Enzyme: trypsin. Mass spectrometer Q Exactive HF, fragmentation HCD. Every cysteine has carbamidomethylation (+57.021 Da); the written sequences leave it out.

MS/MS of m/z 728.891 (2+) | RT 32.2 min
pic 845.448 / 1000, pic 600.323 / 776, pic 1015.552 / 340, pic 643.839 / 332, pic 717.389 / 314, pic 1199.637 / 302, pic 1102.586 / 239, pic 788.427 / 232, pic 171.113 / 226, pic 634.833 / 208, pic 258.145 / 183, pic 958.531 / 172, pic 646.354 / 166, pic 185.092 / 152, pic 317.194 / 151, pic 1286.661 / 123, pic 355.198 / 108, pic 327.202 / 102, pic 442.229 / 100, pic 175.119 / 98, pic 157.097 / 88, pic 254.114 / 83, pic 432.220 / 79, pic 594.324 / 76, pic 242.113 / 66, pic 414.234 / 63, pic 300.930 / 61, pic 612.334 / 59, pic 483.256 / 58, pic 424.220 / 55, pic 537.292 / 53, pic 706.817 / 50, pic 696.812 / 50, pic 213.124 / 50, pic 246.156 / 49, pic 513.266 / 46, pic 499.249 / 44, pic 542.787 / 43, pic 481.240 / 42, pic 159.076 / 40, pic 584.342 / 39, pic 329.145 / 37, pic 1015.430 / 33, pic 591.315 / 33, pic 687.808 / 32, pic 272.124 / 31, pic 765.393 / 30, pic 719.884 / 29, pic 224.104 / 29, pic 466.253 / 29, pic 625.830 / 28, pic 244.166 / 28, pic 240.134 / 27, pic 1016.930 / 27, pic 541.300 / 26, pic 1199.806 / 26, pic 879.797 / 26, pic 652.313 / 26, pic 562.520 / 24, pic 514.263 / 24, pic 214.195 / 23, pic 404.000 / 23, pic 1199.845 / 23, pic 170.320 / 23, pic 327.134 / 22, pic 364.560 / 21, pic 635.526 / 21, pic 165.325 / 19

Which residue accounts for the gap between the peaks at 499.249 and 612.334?
gap=113.085; residue=leucine or isoleucine (L/I); residue mass=113.084

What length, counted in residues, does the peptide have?
15 residues long.

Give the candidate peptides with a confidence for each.
VASPSGLGAAK[hydroxyisobutyryl]DAAR (fairly confident)

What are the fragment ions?
y8 (845.448); y12^2 (600.323); y10 (1015.552); y13^2 (643.839); y6 (717.389); y12 (1199.637); y11 (1102.586); y7 (788.427); b2 (171.113); y13-18^2 (634.833); b3 (258.145); y9 (958.531); y5 (646.354); SP internal (185.092); y3 (317.194); y13 (1286.661); b4 (355.198); a4 (327.202); b5 (442.229); y1 (175.119); SP-28 internal (157.097); SPS-18 internal (254.114); y4 (432.220); b7-18 (594.324); PSG internal (242.113); a5 (414.234); b7 (612.334); PSGLGA internal (483.256); b5-18 (424.220); y2 (246.156); b6 (499.249); y11-18^2 (542.787); b6-18 (481.240); AS internal (159.076); a7 (584.342); SPSG internal (329.145); y12-18^2 (591.315); SPS internal (272.124); precursor-18^2 (719.884); PSG-18 internal (224.104); b3-18 (240.134)

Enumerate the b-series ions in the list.
b2, b3, b4, b5, b6 and b7.

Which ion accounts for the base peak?
The peak at m/z 845.448 comes from y8, that is, the last 8 residues (GAAKDAAR), charge 1+.

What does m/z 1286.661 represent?
At m/z 1286.661: y13, corresponding to the last 13 residues (SPSGLGAAKDAAR), charge 1+.

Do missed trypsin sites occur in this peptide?
It has none.